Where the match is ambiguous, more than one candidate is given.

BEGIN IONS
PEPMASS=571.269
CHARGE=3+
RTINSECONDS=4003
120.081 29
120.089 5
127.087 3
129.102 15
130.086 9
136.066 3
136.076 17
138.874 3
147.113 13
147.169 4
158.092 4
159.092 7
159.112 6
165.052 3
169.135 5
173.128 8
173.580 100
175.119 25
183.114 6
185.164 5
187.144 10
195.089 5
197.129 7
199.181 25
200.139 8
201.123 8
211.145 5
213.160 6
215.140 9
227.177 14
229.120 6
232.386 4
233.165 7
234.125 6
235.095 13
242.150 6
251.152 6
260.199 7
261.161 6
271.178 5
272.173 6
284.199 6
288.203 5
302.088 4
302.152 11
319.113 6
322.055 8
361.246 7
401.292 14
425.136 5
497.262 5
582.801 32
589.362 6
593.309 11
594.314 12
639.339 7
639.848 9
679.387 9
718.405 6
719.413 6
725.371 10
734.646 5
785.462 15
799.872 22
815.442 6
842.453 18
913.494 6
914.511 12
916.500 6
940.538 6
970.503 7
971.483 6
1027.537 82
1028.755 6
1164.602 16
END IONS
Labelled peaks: y_1 = 175.119 | y_2 = 288.203 | y_3 = 401.292 | y_5 = 679.387 | y_6 = 842.453 | y_7 = 970.503 | y_8 = 1027.537 | y_9 = 1164.602 | y_9^2+ = 582.801 | y_10^2+ = 639.339 | y_12^2+ = 725.371 | y_13^2+ = 799.872 | y_1-NH3 = 158.092 | y_2-NH3 = 271.178 | a_2 = 235.095 | int(C(mmts)GD) = 322.055 | imm(Y) = 136.076
Interpretation: IC(mmts)GDIHGQYYDLLR
Assignment confidence: almost certain, 99%
Molecular formula: C75H114N20O22S2; Monoisotopic mass: 1710.7858 Da; Explained intensity: 35%; Backbone bonds with an ion: 11 of 13; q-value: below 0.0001; Precursor neutral mass: 1710.785 Da; Residues whose order the peaks leave open: G3-D4, Y10-D11

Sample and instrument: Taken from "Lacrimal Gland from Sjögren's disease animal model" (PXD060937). Sample organism: Mus musculus. Sample details: material: lacrimal gland; strain: NOR/LtJ (NOD-derived); health: Sjögren's disease model (dry eye); time: 38 weeks of age; extract: urea lysate, S-Trap tryptic digest. Enzyme: trypsin. Fragmentation: HCD; instrument: Orbitrap Fusion ETD.